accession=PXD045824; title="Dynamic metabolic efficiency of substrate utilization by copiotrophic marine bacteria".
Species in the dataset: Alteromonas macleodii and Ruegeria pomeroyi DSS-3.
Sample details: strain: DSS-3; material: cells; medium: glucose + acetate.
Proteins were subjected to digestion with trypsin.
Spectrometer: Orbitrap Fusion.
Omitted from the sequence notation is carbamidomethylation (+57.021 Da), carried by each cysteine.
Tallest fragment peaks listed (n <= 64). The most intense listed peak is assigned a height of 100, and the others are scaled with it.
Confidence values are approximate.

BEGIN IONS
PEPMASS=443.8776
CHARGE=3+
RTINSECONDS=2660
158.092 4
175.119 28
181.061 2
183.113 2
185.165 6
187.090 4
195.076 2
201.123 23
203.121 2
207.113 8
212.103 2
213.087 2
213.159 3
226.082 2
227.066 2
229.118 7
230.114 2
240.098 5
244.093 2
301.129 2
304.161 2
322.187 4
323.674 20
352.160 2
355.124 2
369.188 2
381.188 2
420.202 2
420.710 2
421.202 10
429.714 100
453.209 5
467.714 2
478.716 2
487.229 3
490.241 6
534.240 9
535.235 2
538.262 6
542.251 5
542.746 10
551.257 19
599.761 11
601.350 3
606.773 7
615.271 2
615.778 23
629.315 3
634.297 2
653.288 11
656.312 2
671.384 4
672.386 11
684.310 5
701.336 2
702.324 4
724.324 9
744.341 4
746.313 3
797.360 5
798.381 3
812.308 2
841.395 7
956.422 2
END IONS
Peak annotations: 158.092 = y1-17, 175.119 = y1, 201.123 = a2, 213.087 = int. DP, 229.118 = b2, 244.093 = int. QD, 304.161 = y2, 323.674 = y4^2+, 369.188 = int. PDR, 381.188 = y5^2+, 420.710 = y6-18^2+, 421.202 = y6-17^2+, 429.714 = y6^2+, 478.716 = y7-17^2+, 487.229 = y7^2+, 490.241 = y3, 542.251 = y8-18^2+, 542.746 = y8-17^2+, 551.257 = y8^2+, 606.773 = y9-18^2+, 615.778 = y9^2+, 629.315 = y4-17, 684.310 = int. PDRWE, 744.341 = y5-17, 841.395 = y6-17, 956.422 = y7-17
Best match: VEQDPDRWER (0.99)
PTMs: none
Formula: C56H84N18O20
Calculated monoisotopic mass: 1328.6109 Da
Precursor mass error: +0.0 ppm
Bonds covered: 9 of 9
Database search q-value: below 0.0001
Organism: Ruegeria pomeroyi